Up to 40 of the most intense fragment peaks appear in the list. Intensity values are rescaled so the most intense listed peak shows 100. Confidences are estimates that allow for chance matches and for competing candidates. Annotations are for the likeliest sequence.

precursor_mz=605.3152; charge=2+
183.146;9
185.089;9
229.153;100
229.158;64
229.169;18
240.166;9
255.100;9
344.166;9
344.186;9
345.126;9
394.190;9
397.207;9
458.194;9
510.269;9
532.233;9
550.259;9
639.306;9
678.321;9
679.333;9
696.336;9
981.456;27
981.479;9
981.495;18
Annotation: 229.15: y2 +PL, 344.19: y3 +D, 510.27: b6, 696.34: b8 +GE, 981.46: b11 +GLD, 550.26: b7-NH3, 678.32: b8-H2O, 397.21: PLGE internal
Top hit: ANGGPLGEGLDPL - highly likely
Molecular formula: C52H84N14O19
Theoretical neutral mass: 1208.6037 Da
Share of listed intensity explained: 47%
Bonds covered: 4 of 12
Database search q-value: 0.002
Precursor neutral mass: 1208.616 Da
Peptide ends: one end was not made by the enzyme
Order not fixed by the main ion series: A1-L6, G7-E8, G9-L10, P12-L13

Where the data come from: The sample comes from Chlamydomonas reinhardtii. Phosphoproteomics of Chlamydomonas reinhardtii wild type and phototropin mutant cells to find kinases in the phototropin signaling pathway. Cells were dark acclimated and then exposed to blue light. The digesting enzyme was trypsin. Run on TripleTOF 5600.